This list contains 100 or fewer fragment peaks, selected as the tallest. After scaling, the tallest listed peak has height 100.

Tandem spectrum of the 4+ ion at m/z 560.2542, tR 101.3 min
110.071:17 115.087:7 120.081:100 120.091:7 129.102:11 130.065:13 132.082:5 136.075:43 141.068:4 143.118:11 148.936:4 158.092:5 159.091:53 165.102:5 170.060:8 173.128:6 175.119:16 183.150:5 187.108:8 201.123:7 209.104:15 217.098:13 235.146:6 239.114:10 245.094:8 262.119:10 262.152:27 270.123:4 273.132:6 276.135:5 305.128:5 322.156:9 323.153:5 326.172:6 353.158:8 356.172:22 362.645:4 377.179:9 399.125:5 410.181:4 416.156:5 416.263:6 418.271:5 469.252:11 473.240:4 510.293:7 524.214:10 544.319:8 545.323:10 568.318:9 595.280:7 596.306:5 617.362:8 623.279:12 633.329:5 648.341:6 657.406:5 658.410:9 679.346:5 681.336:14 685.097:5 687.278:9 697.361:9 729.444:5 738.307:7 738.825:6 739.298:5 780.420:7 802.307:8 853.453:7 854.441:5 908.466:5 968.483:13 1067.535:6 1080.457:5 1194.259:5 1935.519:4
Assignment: AHFPLDVQWNDLDYM[Oxidation]DSR (0.99)
Formula: C99H140N26O32S | Theoretical neutral mass: 2236.9848 Da | Matched intensity: 50% | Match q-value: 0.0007 | Organism: Homo sapiens | Neutral mass: 2236.988 Da | Order taken from the database: A1-H2, P4-D6, V7-Q8, W9-L12
Annotated peaks: 110.07 [imm. H], 120.08 [imm. F], 136.08 [imm. Y], 158.09 [y(1)-NH3], 159.09 [imm. W], 175.12 [y(1)], 209.10 [b(2)], 262.15 [y(2)], 326.17 [int. PLD], 356.17 [b(3)], 377.18 [y(3)], 416.16 [int. WND], 473.24 [int. FPLD], 524.21 [y(4)], 623.28 [y(5)-CH4SO], 681.34 [b(6)], 687.28 [y(5)], 738.31 [y(6)-CH4SO], 802.31 [y(6)], 908.47 [b(8)], 1080.46 [y(9)-CH4SO]

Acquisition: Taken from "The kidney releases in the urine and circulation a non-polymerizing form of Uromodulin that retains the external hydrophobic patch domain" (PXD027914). Derived from Homo sapiens. The sample: material: urine; method: Orbitrap Exploris 480, FAIMS 3 compensation voltages, 180 min gradient. Digestion of the proteins employed trypsin. Ion dissociation was performed by HCD.